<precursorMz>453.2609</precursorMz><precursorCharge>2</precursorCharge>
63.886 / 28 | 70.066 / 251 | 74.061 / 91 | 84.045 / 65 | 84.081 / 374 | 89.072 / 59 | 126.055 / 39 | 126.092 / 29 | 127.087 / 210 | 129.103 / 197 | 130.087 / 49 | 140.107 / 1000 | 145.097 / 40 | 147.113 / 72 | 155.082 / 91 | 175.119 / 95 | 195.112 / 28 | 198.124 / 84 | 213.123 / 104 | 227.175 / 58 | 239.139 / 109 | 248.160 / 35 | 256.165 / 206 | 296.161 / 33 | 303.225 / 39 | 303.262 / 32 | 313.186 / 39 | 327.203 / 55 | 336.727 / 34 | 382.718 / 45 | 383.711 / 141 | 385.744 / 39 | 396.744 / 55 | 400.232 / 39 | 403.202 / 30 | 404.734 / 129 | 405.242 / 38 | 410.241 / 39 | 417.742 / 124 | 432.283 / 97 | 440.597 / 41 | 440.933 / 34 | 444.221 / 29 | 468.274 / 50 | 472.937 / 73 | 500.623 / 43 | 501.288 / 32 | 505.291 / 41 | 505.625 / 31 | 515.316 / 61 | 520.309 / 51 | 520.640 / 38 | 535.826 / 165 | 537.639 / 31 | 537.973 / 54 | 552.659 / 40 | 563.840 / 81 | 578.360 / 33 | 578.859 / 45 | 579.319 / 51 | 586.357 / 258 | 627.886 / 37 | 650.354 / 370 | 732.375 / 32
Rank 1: AK[Propionyl]AM[Oxidation]K[Propionyl]TK
How sure: strong
Next best: none
Calculated monoisotopic mass: 904.5052 Da; Precursor error: +2.3 ppm; Intensity explained: 37%; Backbone bonds with an ion: 6 of 6; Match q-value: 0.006; From protein: Heterogeneous nuclear ribonucleoprotein D0 (HNRNPD, Q14103); Protein positions: 172-178; Neutral mass: 904.507 Da; Stretches of unproven order: none
Fragment ions: {"84.08": "imm. K-NH3", "650.35": "y5", "586.36": "y5-CH4SO", "256.17": "b2", "129.10": "y1-H2O", "417.74": "y6^2", "239.14": "b2-NH3", "432.28": "y3", "74.06": "imm. T", "147.11": "y1", "515.32": "y4-CH4SO", "327.20": "b3", "579.32": "y4", "130.09": "y1-NH3", "385.74": "y6-CH4SO^2", "410.24": "b4-CH4SO", "248.16": "y2"}

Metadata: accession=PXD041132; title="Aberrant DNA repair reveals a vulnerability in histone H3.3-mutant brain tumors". Derived from Homo sapiens. The study asks how pediatric glioma histone H3.3 mutations (K27M, G34R, G34V) affect histone modifications alongside aberrant DNA repair. U2OS cells expressing SNAP-tagged wild-type or mutant H3.3 were extracted, and histone bands were profiled for post-translational modifications by label-free LC-MS/MS, with solvent blanks included. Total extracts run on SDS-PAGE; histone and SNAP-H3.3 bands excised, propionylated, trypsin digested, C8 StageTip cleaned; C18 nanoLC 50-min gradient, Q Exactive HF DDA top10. Cleavage enzyme: trypsin. The instrument in this experiment was Q Exactive HF; ions were fragmented by HCD.